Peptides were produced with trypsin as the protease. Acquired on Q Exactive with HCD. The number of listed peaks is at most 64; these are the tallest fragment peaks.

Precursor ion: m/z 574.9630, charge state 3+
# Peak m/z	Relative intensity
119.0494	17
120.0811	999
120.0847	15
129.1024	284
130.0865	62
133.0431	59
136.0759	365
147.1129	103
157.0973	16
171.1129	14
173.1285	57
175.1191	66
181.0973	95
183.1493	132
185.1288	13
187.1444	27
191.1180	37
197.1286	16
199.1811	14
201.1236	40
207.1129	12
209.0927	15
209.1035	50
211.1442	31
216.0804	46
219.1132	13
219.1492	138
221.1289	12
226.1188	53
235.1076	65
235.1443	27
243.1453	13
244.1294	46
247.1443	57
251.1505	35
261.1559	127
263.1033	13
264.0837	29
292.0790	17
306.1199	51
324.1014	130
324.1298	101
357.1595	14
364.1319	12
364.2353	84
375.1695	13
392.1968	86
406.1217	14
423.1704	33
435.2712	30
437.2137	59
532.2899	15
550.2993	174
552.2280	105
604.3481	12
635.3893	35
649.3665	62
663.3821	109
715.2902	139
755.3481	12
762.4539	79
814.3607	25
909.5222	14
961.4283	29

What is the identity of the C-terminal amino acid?
Lysine, K.

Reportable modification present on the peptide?
Yes, the peptide carries carbamidomethylation on C11 and oxidation on M12.

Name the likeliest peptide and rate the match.
ILHADIVFVFC(cam)M(ox)NK
Posterior probability: 99%

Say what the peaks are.
m/z 120.0811: imm F
m/z 129.1024: y1-H2O
m/z 130.0865: y1-NH3
m/z 133.0431: imm C(cam)
m/z 147.1129: y1
m/z 199.1811: a2
m/z 209.1035: internal HA
m/z 219.1492: internal VF-CO
m/z 243.1453: y2-H2O
m/z 244.1294: y2-NH3
m/z 247.1443: internal VF
m/z 251.1505: internal LH
m/z 261.1559: y2
m/z 324.1298: internal HAD
m/z 364.2353: b3
m/z 435.2712: b4
m/z 437.2137: internal LHAD
m/z 532.2899: b5-H2O
m/z 550.2993: b5
m/z 635.3893: a6
m/z 663.3821: b6
m/z 715.2902: y5
m/z 762.4539: b7
m/z 814.3607: y6
m/z 909.5222: b8
m/z 961.4283: y7